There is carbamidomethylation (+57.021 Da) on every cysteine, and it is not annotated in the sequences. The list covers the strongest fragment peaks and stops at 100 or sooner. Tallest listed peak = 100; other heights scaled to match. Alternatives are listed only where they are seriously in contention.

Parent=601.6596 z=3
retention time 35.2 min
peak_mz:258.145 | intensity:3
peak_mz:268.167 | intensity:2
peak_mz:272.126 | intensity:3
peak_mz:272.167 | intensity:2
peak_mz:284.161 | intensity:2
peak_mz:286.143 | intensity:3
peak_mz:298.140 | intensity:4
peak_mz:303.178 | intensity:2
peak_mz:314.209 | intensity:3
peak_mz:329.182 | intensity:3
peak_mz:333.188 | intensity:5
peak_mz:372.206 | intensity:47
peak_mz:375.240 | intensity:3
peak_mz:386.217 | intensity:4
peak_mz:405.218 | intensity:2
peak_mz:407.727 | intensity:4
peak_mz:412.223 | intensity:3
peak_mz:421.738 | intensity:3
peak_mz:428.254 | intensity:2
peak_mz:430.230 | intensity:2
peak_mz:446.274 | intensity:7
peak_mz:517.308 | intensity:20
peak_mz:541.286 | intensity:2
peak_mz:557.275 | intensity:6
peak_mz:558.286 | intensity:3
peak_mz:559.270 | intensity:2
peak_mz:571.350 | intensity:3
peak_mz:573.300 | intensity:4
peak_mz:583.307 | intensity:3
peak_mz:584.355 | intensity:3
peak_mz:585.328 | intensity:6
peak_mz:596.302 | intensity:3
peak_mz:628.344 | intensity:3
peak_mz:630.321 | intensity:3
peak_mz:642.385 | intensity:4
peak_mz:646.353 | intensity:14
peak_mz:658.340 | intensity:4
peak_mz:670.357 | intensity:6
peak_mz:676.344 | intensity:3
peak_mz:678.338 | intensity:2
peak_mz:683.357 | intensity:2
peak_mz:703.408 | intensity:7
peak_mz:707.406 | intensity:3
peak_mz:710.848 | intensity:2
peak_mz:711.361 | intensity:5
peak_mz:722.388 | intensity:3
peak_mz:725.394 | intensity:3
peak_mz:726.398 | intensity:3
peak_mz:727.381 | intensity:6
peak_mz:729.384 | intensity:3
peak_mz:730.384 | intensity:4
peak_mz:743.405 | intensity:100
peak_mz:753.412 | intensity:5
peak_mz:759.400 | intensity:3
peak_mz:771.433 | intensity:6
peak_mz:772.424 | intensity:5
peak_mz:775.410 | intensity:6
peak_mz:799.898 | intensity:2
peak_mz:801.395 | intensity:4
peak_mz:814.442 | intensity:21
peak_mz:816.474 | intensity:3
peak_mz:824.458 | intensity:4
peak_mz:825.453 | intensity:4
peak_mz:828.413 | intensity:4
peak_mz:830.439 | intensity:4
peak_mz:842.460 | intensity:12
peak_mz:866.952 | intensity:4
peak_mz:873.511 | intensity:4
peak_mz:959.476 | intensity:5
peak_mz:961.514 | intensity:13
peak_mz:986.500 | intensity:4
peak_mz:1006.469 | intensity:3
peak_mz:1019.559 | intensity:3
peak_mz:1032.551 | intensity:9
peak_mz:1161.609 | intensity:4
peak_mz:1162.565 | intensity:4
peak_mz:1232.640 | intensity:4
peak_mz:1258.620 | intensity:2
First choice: TIVSGIAEAFAPEALTGR [0.99]
Modified residues: none | Elemental formula: C80H131N21O26 | Theoretical neutral mass: 1801.9574 Da | Protein match: Methionine--tRNA ligase (metG, Q1D8K2)
Matched peaks: 743.405 y7; 372.206 y7^2; 814.442 y8; 517.308 y5; 646.353 y6; 961.514 y9; 842.460 b9; 1032.551 y10; 446.274 y4; 771.433 b8; 333.188 y3; 753.412 b8-H2O; 1232.640 y12; 642.385 b7; 824.458 b9-H2O; 407.727 y8^2; 1161.609 y11; 298.140 internal-APE; 314.209 b3; 258.145 internal-SGI; 571.350 b6; 725.394 y7-H2O; 329.182 internal-SGIA; 628.344 y6-H2O; 272.126 internal-AEA; 428.254 y4-H2O

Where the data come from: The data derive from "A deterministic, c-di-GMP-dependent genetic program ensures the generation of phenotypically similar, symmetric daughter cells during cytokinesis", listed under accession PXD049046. Origin (species): Myxococcus xanthus. Experimental condition: material: cells; treatment: biotin 100 µM and cephalexin 35 µg/ml; time: 4 h; medium: 1% CTT liquid medium; extract: streptavidin enrichment of biotinylated proteins, on-bead tryptic digest. The protease used was trypsin. Data were collected with HCD fragmentation on Orbitrap Exploris 480.